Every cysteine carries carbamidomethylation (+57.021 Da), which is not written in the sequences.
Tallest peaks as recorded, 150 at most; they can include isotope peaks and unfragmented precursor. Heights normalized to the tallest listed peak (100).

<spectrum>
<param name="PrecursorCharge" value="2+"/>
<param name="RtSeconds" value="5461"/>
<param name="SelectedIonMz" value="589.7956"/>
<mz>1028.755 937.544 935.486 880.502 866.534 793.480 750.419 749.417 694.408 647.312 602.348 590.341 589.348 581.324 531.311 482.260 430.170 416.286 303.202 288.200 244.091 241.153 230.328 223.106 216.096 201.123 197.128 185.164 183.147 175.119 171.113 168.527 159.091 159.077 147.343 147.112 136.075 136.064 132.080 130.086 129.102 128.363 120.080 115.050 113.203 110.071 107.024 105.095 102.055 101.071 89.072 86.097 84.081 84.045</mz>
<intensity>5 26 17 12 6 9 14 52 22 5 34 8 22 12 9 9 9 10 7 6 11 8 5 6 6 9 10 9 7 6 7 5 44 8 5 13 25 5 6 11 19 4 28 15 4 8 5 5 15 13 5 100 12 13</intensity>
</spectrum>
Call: GGEWFADIGVK
Confidence in the match: firm, 99%
Formula: C55H79N13O16; Calculated mass: 1177.5768 Da; Share of listed intensity explained: 60%; From protein: NADH-quinone oxidoreductase subunit F (nuoF, A0A944QU64); Measured neutral mass: 1177.577 Da; Order not shown by the fragments: G9-V10
Fragment ions:
y1+ +K 147.112
y3+ +GV 303.202
y4+ +I 416.286
y5+ +D 531.311
y6+ +A 602.348
y7+ +F 749.417
y8+ +W 935.486
b2+ +GG 115.050
b3+ +E 244.091
b4+ +W 430.170
y1-H2O+ 129.102
y1-NH3+ 130.086
a3+ 216.096
int(IG) 171.113
immonium E-H2O 84.045
immonium K-NH3 84.081
immonium L/I 86.097
immonium E 102.055
immonium F 120.080
immonium W 159.091
y7+ isotope 750.419

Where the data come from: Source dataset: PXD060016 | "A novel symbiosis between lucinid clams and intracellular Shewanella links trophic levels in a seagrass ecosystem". Cleaved with trypsin. Acquired on Q Exactive HF with HCD.